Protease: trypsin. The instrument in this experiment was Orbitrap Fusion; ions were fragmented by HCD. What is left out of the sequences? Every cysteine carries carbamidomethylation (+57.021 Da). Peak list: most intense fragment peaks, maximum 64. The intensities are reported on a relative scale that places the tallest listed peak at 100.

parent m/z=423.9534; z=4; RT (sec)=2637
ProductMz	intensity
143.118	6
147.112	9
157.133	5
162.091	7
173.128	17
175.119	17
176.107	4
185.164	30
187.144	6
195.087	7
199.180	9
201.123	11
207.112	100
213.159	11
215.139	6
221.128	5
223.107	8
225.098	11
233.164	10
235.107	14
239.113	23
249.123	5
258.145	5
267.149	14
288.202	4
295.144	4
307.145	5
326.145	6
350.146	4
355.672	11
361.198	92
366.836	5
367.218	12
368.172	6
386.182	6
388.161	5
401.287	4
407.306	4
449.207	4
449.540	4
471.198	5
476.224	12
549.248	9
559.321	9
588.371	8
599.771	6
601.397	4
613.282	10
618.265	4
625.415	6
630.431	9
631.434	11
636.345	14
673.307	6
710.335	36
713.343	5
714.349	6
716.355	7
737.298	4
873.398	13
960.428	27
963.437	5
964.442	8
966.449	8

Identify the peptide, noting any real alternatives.
LSFFTHSYPHDWR, 99%

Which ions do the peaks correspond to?
361.198  y2
710.335  y5
960.428  y7
173.128  a2
175.119  y1
873.398  y6
476.224  y3
355.672  y5^2+
201.123  b2
613.282  y4
549.248  y8^2+
673.307  y10^2+
326.145  internal-THS
386.182  internal-FTH
368.172  internal-FTH-18
599.771  y9^2+
307.145  y4^2+
388.161  internal-HSY
350.146  internal-PHD
449.540  y10^3+ M+1
449.207  y10^3+